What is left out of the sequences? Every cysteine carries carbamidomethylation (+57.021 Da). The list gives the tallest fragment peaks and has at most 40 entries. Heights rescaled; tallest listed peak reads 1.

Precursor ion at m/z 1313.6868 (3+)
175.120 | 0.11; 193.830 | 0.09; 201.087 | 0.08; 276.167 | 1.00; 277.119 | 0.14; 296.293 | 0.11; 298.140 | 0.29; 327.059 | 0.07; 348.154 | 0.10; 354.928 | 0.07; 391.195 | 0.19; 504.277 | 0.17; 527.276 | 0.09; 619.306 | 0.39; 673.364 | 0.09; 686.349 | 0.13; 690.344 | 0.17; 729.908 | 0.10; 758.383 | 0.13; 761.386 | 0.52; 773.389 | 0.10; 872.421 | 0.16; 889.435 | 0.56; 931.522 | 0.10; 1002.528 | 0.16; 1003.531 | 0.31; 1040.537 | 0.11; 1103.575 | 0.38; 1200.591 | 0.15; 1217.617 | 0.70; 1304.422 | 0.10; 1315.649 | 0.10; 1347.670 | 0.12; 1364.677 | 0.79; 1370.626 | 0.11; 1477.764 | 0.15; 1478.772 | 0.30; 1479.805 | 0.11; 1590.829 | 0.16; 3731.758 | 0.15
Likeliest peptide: FEAPEALFQPHLINVEGVGVAELLFNTIQAADIDTR with an M+1 precursor, good, 85%
Calculated mass: 3937.0262 Da; Bond coverage: 17 of 35; Protein match: Actin-related protein 2 (ACTR2, P61160); Protein positions: 259-294; Order not fixed by the main ion series: F1-E2, P4-L7, F8-E22
Peak identities:
175.120 | 0.11 y1; 193.830 | 0.09 n/a; 201.087 | 0.08 int. EA; 276.167 | 1.00 y2; 277.119 | 0.14 b2; 296.293 | 0.11 n/a; 298.140 | 0.29 int. EAP; 327.059 | 0.07 n/a; 348.154 | 0.10 b3; 354.928 | 0.07 n/a; 391.195 | 0.19 y3; 504.277 | 0.17 y4; 527.276 | 0.09 n/a; 619.306 | 0.39 y5; 673.364 | 0.09 n/a; 686.349 | 0.13 int. PEALFQ; 690.344 | 0.17 y6; 729.908 | 0.10 n/a; 758.383 | 0.13 b7; 761.386 | 0.52 y7; 773.389 | 0.10 n/a; 872.421 | 0.16 y8-17; 889.435 | 0.56 y8; 931.522 | 0.10 n/a; 1002.528 | 0.16 y9; 1003.531 | 0.31 y9 isotope; 1040.537 | 0.11 n/a; 1103.575 | 0.38 y10; 1200.591 | 0.15 y11-17; 1217.617 | 0.70 y11; 1304.422 | 0.10 n/a; 1315.649 | 0.10 n/a; 1347.670 | 0.12 y12-17; 1364.677 | 0.79 y12; 1370.626 | 0.11 n/a; 1477.764 | 0.15 y13; 1478.772 | 0.30 y13 isotope; 1479.805 | 0.11 n/a; 1590.829 | 0.16 y14; 3731.758 | 0.15 n/a

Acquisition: Species of origin: Homo sapiens. The peptides result from digestion with trypsin. The technique used to fragment the peptides was HCD.